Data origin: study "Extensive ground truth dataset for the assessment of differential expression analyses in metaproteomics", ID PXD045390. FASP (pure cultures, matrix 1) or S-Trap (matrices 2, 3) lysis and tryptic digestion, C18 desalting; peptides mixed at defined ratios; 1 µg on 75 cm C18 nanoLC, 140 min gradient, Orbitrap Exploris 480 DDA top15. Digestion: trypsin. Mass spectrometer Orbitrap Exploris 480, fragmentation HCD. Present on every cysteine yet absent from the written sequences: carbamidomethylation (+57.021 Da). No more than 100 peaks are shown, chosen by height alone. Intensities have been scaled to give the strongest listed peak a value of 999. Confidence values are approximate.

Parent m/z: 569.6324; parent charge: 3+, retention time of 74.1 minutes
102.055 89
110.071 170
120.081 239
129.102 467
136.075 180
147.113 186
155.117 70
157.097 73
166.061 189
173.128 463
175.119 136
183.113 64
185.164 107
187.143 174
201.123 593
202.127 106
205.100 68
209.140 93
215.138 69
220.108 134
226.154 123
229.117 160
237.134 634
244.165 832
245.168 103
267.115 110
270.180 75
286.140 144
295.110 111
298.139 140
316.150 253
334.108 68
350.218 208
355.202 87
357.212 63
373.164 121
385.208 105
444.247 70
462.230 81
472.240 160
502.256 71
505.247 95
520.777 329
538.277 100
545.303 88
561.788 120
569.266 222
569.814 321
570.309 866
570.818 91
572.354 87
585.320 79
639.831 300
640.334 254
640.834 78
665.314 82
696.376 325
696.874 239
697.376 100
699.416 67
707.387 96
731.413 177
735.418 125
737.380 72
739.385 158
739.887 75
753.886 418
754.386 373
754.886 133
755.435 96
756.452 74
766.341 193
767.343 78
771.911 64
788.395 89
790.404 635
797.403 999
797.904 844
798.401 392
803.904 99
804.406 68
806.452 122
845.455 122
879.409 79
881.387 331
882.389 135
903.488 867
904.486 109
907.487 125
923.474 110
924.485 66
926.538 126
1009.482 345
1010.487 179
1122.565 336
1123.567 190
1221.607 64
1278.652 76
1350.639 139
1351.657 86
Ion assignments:
  102.06 immonium E
  129.10 y1-H2O+
  136.08 immonium Y
  147.11 y1+
  157.10 internal-GV
  173.13 a2+
  183.11 b2-H2O+
  201.12 b2+
  202.13 b2+ isotope
  226.15 y2-H2O+
  229.12 internal-DL
  244.17 y2+
  245.17 y2+ isotope
  270.18 internal-LGV
  286.14 internal-DLG
  298.14 b3-H2O+
  316.15 b3+
  357.21 internal-IKD
  385.21 internal-DLGV
  505.25 y8++
  561.79 y9++
  585.32 b6+
  639.83 y11++
  640.33 y11++ isotope
  640.83 y11++ 2nd isotope
  665.31 y5+
  696.38 y12++
  696.87 y12++ isotope
  697.38 y12++ 2nd isotope
  753.89 y13++
  754.39 y13++ isotope
  754.89 y13++ 2nd isotope
  788.40 y14-H2O++
  797.40 y14++
  797.90 y14++ isotope
  798.40 y14++ 2nd isotope
  881.39 y7+
  882.39 y7+ isotope
  1009.48 y8+
  1010.49 y8+ isotope
  1122.57 y9+
  1123.57 y9+ isotope
  1278.65 y11+
Peptide call: LSDLGVIKDTYEEPK, very high
Formula: C76H123N17O27 | Calculated mass: 1705.8774 Da | Mass error: -1.2 ppm | Matched intensity: 53% | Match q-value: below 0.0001 | Precursor neutral mass: 1705.875 Da | Order taken from the database: G5-V6, D9-T10, Y11-E13
Likely also present: DAM(ox)AYVLAGGR (2+), giving y1+ 175.12, b3+ 334.11, y6+ 572.35, y7+ 735.42, y8+ 806.45